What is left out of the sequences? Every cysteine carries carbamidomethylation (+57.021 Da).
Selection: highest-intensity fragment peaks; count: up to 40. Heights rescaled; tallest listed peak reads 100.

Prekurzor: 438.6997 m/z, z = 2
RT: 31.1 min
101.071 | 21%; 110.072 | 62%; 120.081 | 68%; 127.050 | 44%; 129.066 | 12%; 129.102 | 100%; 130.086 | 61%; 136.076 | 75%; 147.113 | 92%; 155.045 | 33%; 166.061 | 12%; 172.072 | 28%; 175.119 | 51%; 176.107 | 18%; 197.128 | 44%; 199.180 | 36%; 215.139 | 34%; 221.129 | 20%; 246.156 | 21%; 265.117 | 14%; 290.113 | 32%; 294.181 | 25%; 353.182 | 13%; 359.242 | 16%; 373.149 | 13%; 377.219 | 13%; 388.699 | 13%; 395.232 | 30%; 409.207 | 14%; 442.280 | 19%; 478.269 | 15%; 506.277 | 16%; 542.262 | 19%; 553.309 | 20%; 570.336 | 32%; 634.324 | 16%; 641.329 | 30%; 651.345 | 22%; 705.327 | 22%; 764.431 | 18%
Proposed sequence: GNYM[Oxidation]TFK [99%]
Modifications: oxidation on M4
Elemental formula: C39H57N9O12S
Precursor error: +0.1 ppm
Share of listed intensity explained: 49%
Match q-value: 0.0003
Source protein: ATP-binding cassette sub-family F member 1 (ABCF1, Q8NE71)
Residues: 531-537
Measured neutral mass: 875.385 Da
Order not shown by the fragments: G1-N2
Peak assignments: 120.081 -> imm F; 129.102 -> y1-H2O+; 130.086 -> y1-NH3+; 136.076 -> imm Y; 147.113 -> y1+; 155.045 -> b2-NH3+; 172.072 -> b2+; 294.181 -> y2+; 377.219 -> y3-H2O+; 395.232 -> y3+; 478.269 -> y4-CH4SO+; 542.262 -> y4+; 641.329 -> y5-CH4SO+; 705.327 -> y5+

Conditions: The specimen is from Homo sapiens. enzyme=trypsin. Which instrument and fragmentation? Q Exactive Plus and HCD.